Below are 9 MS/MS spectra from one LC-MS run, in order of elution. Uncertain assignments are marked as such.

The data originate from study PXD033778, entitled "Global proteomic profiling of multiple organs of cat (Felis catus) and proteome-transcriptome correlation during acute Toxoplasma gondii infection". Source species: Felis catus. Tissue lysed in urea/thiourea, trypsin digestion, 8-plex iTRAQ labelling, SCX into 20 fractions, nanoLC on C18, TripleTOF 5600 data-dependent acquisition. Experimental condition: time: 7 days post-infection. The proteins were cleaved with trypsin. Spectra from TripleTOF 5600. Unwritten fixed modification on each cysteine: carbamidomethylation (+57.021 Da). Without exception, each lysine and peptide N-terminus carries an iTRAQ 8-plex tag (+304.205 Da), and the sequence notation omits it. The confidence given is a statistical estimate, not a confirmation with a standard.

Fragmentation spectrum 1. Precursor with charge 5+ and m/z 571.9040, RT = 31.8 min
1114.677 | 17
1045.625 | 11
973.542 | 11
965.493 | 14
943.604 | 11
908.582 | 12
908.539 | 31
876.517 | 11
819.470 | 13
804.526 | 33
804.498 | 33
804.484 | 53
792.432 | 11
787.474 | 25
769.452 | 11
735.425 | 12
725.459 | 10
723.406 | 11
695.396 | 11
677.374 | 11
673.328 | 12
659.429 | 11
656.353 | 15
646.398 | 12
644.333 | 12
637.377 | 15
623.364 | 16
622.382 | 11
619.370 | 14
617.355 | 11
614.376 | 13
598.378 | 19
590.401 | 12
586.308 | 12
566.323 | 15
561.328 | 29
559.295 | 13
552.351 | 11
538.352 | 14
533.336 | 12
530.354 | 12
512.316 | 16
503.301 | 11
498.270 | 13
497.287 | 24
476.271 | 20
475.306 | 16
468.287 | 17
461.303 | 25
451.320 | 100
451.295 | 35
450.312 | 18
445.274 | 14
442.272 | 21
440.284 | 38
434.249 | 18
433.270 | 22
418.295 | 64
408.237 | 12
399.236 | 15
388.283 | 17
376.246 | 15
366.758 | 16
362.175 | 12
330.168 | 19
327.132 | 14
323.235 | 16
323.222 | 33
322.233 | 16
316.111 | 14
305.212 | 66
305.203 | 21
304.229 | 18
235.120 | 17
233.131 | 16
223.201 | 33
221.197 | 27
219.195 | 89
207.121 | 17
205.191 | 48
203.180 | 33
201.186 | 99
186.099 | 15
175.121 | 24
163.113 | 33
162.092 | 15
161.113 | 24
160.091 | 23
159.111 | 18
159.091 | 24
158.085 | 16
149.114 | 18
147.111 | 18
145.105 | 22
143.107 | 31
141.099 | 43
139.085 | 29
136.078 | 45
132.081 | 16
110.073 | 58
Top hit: no peptide assigned

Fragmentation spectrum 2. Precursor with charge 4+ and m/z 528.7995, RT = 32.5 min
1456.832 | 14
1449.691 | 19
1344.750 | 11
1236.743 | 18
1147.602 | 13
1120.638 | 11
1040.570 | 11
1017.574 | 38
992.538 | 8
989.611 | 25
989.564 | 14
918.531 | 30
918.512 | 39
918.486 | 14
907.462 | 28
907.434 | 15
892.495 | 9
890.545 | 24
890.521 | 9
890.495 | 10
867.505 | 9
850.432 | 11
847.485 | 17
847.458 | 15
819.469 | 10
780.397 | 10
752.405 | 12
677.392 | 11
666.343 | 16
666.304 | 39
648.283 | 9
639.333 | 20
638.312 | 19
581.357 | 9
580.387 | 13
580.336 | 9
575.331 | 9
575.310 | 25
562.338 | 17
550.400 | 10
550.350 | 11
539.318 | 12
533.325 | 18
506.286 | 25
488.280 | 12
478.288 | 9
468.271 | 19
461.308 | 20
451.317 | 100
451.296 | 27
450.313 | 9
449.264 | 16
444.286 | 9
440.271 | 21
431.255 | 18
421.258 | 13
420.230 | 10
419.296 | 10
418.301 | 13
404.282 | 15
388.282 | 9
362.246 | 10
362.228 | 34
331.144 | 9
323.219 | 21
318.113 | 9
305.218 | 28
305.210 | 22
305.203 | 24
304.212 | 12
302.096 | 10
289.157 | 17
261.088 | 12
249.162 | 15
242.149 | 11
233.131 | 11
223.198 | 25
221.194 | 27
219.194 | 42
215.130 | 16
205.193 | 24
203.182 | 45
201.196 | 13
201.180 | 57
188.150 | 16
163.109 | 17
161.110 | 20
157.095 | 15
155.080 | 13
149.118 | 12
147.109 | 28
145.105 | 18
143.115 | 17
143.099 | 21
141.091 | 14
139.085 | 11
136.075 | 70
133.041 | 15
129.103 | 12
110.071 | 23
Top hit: RPASMAVMEGDLVK (prob. 0.70)
Peak assignments: 451.317 (y1) | 461.308 (b1) | 847.485 (b5) | 918.512 (b6) | 1017.574 (b7) | 639.333 (b9++) | 1449.691 (b11) | 305.210 (whole tag)

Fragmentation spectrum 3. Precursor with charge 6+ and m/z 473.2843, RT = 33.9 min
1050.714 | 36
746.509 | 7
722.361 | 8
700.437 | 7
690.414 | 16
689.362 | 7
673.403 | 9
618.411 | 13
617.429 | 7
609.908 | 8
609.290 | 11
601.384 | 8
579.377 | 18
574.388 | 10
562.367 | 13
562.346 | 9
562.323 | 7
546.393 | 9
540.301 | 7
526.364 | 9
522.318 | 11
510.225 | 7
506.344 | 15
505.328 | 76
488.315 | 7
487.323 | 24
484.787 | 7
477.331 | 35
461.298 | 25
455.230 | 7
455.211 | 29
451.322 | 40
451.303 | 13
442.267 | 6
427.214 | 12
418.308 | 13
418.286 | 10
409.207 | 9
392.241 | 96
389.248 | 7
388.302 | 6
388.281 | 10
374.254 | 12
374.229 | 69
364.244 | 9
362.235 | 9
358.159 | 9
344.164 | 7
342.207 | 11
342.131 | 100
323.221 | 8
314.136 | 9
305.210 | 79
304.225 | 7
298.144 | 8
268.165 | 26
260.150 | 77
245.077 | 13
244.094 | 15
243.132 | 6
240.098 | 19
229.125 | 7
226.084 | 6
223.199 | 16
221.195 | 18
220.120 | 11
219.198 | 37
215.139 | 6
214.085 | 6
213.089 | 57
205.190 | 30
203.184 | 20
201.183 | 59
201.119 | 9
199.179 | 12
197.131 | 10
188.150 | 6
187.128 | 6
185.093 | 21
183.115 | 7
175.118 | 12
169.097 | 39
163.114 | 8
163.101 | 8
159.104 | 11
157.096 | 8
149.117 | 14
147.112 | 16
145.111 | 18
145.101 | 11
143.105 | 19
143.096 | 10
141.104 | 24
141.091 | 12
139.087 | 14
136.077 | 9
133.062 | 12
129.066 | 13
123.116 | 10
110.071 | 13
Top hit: SIIKPAVPDEIIDQQQK (prob. 0.99)
Mods: only the fixed ones
Share of listed intensity explained: 32%
Backbone bonds with an ion: 8 of 16
Order not fixed by the main ion series: V7-Q15
Peak assignments: 451.322 (y1) | 579.377 (y2) | 392.241 (b1) | 505.328 (b2) | 618.411 (b3) | 1050.714 (b4) | 574.388 (b5++) | 609.908 (b6++) | 562.346 (y2-NH3) | 690.414 (y3-NH3) | 487.323 (b2-H2O) | 601.384 (b6-NH3++) | 364.244 (a1) | 477.331 (a2) | 268.165 (int(PAV)) | 342.131 (int(PDE)) | 358.159 (int(DEI)) | 455.211 (int(PDEI)) | 609.290 (int(PAVPDE))

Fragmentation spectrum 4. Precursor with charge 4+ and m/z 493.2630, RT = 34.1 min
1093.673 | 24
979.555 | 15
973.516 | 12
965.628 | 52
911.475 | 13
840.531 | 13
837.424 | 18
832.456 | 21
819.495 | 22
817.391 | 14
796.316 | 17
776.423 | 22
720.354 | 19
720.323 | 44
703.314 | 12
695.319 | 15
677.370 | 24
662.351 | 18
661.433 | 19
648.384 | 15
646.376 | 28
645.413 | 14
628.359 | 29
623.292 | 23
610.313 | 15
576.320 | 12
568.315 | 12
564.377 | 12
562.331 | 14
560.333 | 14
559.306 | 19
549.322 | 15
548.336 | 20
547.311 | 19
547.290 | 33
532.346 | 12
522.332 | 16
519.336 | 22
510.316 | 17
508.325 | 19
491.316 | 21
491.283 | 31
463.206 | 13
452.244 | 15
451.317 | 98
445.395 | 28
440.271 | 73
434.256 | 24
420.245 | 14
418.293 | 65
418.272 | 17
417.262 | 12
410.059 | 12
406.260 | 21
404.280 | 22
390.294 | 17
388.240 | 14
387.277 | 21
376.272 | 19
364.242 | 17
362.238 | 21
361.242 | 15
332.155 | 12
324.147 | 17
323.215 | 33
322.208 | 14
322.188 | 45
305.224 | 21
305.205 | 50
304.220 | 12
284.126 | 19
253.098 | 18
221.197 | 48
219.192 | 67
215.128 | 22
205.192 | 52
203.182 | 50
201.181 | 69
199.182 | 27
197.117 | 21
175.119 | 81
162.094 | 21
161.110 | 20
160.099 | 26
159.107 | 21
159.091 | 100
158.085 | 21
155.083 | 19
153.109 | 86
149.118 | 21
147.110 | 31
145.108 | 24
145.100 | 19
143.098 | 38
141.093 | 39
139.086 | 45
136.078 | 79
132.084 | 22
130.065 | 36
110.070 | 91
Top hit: TLEEHSHWVWSVR (prob. 0.35)
Peak assignments: 175.119 (y1) | 547.290 (y4) | 646.376 (y5) | 832.456 (y6) | 406.260 (b1) | 519.336 (b2) | 648.384 (b3) | 628.359 (y5-H2O) | 110.070 (Imm-H) | 159.091 (Imm-W)

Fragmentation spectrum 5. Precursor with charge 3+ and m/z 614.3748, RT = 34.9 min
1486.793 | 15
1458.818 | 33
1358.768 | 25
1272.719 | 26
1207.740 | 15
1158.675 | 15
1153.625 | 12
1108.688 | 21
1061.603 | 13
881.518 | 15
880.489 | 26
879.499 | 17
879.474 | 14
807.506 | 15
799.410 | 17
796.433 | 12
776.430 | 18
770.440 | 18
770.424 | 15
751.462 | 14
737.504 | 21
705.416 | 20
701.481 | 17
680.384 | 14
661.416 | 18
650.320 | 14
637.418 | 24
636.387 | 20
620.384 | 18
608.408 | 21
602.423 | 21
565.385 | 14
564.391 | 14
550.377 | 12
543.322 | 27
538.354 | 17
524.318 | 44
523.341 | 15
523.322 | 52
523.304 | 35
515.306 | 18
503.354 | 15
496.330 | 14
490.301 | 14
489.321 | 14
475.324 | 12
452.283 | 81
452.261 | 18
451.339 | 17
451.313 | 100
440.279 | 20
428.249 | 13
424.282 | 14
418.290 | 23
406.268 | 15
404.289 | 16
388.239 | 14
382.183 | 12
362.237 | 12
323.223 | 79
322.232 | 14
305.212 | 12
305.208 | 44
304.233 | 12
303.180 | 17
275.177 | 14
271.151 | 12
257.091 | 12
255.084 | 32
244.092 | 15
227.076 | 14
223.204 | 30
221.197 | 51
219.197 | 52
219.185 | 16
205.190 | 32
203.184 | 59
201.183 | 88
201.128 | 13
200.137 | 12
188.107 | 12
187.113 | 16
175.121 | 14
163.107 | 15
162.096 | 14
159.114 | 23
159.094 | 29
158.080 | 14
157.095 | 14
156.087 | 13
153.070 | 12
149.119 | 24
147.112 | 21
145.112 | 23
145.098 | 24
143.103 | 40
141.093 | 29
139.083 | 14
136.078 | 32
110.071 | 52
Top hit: unassigned

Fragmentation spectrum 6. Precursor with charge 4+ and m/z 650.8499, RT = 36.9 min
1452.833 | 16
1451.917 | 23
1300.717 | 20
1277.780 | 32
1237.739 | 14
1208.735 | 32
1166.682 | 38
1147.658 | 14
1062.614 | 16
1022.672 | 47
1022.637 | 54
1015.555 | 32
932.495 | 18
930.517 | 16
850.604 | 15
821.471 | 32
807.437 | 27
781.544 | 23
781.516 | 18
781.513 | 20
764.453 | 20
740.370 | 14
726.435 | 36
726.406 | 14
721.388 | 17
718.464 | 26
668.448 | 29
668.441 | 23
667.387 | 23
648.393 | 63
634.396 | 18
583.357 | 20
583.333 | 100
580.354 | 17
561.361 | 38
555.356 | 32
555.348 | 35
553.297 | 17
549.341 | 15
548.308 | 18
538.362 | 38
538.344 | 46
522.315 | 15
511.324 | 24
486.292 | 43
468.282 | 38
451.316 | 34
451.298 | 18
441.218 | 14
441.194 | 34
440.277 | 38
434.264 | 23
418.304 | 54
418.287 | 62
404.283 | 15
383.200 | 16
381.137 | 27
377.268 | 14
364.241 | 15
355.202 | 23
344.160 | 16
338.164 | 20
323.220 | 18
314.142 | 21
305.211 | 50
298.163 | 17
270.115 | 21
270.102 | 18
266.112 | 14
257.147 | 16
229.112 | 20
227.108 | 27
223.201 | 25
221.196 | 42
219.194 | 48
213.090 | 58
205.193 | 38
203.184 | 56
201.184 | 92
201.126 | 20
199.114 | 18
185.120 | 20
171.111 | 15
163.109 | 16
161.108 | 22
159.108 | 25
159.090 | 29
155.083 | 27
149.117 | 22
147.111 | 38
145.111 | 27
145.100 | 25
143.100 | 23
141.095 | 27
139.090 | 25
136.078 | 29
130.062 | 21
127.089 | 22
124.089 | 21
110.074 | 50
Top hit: not identified

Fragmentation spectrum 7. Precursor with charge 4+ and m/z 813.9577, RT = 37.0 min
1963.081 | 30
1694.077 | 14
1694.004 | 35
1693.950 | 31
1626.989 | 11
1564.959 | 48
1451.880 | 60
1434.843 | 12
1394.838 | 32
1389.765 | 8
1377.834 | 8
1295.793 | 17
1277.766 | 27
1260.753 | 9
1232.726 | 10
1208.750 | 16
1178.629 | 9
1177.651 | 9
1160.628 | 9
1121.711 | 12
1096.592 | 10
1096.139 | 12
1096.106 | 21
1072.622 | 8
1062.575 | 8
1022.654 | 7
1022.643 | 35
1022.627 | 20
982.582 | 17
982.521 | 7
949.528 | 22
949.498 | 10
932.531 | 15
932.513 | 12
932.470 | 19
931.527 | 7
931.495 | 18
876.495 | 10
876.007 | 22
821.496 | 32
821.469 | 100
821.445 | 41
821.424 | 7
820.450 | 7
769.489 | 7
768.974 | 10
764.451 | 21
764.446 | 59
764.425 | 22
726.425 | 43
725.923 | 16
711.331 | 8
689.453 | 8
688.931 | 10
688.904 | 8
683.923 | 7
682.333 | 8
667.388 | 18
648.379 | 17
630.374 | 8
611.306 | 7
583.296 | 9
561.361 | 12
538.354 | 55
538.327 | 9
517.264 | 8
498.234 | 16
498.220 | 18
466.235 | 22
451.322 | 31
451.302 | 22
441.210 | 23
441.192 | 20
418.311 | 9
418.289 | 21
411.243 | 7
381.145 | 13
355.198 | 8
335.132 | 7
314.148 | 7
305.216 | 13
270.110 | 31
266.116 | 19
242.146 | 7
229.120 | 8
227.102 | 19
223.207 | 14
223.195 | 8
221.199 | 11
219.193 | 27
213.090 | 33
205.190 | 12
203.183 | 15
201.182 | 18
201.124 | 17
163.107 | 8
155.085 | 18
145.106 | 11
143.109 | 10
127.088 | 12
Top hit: LKGDVSSVGLEGPDIDLQGPESK (prob. 0.99)
Mods: only the fixed ones
Share of listed intensity explained: 49%
Backbone bonds with an ion: 19 of 22
Order not fixed by the main ion series: K2-D4, P13-D14
Peak assignments: 451.322 (y1) | 538.354 (y2) | 667.388 (y3) | 764.446 (y4) | 821.469 (y5) | 411.243 (y5++) | 949.528 (y6) | 1177.651 (y8) | 418.289 (b1) | 1022.643 (b4) | 1121.711 (b5) | 561.361 (b5++) | 1208.750 (b6) | 1295.793 (b7) | 1394.838 (b8) | 1451.880 (b9) | 726.425 (b9++) | 1564.959 (b10) | 1694.004 (b11) | 876.007 (b12++) | 1963.081 (b14) | 1096.106 (b16++) | 931.527 (y6-H2O) | 932.513 (y6-NH3) | 1160.628 (y8-NH3) | 1277.766 (b7-H2O) | 1377.834 (b8-NH3) | 688.931 (b8-H2O++) | 1434.843 (b9-NH3) | 201.124 (int(DI-CO)) | 227.102 (int(PE)) | 229.120 (int(DI)) | 270.110 (int(GPD))

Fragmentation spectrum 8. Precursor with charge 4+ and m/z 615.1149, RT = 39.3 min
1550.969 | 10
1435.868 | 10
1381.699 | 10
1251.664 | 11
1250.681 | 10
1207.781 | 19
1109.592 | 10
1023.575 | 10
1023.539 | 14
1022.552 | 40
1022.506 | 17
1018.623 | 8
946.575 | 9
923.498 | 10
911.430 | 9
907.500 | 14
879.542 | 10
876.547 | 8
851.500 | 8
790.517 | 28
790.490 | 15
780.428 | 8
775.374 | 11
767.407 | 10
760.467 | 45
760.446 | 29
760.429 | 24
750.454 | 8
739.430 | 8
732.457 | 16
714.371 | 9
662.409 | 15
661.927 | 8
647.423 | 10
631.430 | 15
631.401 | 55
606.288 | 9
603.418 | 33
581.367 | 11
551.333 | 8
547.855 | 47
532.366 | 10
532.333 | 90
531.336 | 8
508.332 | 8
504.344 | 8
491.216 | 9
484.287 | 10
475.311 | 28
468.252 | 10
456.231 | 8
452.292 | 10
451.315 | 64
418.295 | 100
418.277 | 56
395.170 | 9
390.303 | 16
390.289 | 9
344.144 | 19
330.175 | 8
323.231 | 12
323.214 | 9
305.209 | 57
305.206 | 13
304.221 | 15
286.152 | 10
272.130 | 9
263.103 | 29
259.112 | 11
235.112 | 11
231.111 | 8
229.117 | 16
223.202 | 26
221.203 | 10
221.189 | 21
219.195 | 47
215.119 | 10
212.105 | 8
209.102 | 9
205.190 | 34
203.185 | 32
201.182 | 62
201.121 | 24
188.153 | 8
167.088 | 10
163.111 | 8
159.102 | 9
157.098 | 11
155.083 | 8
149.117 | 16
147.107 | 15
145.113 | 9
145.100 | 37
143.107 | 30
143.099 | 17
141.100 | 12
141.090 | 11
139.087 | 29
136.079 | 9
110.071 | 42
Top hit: unidentified

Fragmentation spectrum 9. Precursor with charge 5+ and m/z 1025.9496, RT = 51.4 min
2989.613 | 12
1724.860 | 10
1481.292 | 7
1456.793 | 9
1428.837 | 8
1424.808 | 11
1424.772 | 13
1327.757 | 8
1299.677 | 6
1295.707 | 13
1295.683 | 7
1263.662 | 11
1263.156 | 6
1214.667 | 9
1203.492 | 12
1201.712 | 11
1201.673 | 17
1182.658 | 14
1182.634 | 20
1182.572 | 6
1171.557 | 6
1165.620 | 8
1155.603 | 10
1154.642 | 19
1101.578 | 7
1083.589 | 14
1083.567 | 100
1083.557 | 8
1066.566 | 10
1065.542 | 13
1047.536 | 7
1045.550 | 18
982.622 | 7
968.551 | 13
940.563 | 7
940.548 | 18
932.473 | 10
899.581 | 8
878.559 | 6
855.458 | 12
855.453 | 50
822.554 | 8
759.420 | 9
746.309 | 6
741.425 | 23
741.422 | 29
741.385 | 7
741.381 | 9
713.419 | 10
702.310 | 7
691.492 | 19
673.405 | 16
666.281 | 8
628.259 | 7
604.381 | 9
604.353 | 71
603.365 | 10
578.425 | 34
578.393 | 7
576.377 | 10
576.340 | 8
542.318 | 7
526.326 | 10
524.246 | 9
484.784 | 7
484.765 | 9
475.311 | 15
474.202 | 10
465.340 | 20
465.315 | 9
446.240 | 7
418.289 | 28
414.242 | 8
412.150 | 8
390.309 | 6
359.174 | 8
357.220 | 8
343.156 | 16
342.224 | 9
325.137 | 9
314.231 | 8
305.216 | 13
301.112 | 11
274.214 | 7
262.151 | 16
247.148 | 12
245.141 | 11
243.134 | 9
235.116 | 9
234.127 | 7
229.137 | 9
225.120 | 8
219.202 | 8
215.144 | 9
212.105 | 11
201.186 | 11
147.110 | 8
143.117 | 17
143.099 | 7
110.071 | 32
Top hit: none found